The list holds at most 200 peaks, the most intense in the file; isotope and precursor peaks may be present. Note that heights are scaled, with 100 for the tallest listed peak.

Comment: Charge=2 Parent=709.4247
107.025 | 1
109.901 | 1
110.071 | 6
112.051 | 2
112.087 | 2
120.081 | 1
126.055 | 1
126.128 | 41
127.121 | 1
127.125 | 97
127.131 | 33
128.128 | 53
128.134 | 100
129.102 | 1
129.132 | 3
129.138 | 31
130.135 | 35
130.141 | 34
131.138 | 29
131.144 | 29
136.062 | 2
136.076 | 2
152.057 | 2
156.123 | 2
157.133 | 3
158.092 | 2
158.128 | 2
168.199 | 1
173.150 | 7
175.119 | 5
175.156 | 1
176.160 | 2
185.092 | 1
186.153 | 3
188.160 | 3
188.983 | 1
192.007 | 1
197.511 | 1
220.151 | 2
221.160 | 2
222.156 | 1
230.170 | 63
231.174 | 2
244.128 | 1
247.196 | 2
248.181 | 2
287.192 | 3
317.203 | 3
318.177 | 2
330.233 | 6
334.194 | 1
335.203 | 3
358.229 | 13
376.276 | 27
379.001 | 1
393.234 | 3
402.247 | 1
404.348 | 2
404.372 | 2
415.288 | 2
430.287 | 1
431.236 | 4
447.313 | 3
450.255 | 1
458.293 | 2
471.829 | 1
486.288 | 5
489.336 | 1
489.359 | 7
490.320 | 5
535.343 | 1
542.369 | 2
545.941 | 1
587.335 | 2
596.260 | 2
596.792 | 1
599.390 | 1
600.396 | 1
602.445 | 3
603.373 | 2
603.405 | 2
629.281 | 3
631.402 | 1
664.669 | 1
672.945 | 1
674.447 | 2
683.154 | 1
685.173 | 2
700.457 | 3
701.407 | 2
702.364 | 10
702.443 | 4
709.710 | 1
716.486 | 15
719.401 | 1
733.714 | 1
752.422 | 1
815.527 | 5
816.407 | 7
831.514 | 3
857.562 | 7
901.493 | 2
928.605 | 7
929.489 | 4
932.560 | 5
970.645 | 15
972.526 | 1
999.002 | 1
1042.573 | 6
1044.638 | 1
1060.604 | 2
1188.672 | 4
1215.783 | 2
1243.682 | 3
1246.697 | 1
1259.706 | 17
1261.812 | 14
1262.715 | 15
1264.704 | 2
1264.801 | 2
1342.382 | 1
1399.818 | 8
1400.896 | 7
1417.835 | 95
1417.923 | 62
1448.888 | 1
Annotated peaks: 376.276 [y1 +K(tmt)] | 489.359 [y2 +L] | 602.445 [y3 +L] | 716.486 [y4 +N] | 831.514 [y5 +D] | 932.560 [y6 +T] | 358.229 [b1 +(tmt)-Q] | 486.288 [b2 +Q] | 587.335 [b3 +T] | 702.364 [b4 +D] | 816.407 [b5 +N] | 929.489 [b6 +L] | 1042.573 [b7 +L] | 330.233 [a1] | 458.293 [a2] | 901.493 [a6] | 1417.835 [precursor] | 230.170 [cleaved tag] | 126.128 [reporter ion] | 127.121 [reporter ion] | 127.125 [reporter ion] | 127.131 [reporter ion] | 128.128 [reporter ion] | 128.134 [reporter ion] | 129.132 [reporter ion] | 129.138 [reporter ion] | 130.135 [reporter ion] | 130.141 [reporter ion] | 131.138 [reporter ion] | 131.144 [reporter ion] | 231.174 [cleaved tag M+1]
Leading candidate: (tmt)-QQTDNLLK(tmt) (very high)
Modifications: a TMT 6/10/11-plex tag on the N-terminus and a TMT 6/10/11-plex tag on K8
Formula: C56[13C]8H110N14[15N]2O19
Monoisotopic mass: 1416.8342 Da
Mass error: +0.4 ppm
Explained intensity: 70%
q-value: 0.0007
Neutral mass: 1416.835 Da

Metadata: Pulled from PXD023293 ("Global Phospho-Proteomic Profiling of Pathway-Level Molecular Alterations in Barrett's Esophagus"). Sample: Homo sapiens. Recorded for this sample: material: esophageal biopsy; multiplexed: Barrett's esophagus, paired adjacent normal and non-Barrett's control biopsies. Cleaved with trypsin. Note that the instrument was Q Exactive HF-X. Note that fragments of known charge are reported as if singly charged.